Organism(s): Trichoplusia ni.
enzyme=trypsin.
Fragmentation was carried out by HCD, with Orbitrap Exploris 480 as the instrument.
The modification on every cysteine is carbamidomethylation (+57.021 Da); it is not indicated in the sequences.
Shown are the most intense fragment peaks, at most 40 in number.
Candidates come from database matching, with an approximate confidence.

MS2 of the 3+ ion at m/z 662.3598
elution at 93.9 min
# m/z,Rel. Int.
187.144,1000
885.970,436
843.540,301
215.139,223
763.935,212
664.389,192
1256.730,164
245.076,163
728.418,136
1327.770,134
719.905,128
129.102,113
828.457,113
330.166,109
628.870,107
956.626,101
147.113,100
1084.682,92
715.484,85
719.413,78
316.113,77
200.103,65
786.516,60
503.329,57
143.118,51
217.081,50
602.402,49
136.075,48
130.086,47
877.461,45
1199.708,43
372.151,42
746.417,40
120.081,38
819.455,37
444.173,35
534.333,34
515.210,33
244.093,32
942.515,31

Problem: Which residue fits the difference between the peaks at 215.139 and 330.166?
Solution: The gap equals 115.027 and corresponds to aspartate (D), which has a residue mass of 115.027.

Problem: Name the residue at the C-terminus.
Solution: The residue is lysine (K).

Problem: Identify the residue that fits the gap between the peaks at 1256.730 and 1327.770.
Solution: They sit 71.040 apart, and that matches alanine (A) (residue mass 71.037).

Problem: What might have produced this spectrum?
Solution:
- TLDEAQAGDQLGALVRSIK (near certain)

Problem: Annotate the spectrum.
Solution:
129.102 y1-H2O
130.086 y1-NH3
147.113 y1
187.144 a2
200.103 internal-AQ
215.139 b2
217.081 internal-DE-CO
244.093 internal-DQ
245.076 internal-DE
316.113 internal-DEA
330.166 b3
372.151 internal-QAGD
444.173 internal-DEAQ
503.329 y4
534.333 y10-NH3(2+)
602.402 y5
628.870 y12(2+)
664.389 y13(2+)
715.484 y6
719.413 y14-H2O(2+)
719.905 y14-NH3(2+)
728.418 y14(2+)
763.935 y15(2+)
786.516 y7
819.455 y16-H2O(2+)
828.457 y16(2+)
843.540 y8
877.461 y17-NH3(2+)
885.970 y17(2+)
942.515 y18(2+)
956.626 y9
1084.682 y10
1199.708 y11
1256.730 y12
1327.770 y13

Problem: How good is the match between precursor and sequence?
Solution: m/z calculated: 662.3602. Resulting error: -0.7 ppm.

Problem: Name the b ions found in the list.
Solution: b2 and b3.

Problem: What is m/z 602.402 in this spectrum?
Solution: The m/z 602.402 peak is y5, meaning the last 5 residues (VRSIK), charge 1+.